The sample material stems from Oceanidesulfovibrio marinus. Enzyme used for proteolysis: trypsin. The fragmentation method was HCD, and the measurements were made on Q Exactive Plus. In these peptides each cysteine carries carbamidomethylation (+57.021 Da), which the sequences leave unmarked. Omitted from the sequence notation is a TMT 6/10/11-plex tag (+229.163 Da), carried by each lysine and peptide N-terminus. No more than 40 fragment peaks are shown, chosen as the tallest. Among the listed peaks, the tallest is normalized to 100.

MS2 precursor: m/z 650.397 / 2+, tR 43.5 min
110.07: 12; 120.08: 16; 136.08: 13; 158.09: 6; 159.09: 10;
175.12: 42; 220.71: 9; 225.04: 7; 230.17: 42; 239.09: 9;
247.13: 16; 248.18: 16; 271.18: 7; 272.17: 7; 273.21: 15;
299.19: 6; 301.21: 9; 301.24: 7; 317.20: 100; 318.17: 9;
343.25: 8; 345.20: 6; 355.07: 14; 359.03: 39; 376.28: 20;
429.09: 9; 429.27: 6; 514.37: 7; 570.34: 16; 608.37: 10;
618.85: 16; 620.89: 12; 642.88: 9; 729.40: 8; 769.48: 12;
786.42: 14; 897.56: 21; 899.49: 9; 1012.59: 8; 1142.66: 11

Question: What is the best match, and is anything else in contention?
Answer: AQVEELLLR, probability 0.99

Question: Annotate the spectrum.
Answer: {"y1-NH3": 158.09, "y1": 175.12, "intact tag": 230.17, "y2-NH3": 271.18, "a1": 273.21, "b1": 301.21, "b2": 429.27, "y4": 514.37, "b5": 786.42, "b6": 899.49, "b7": 1012.59}

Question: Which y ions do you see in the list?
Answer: y1 and y4.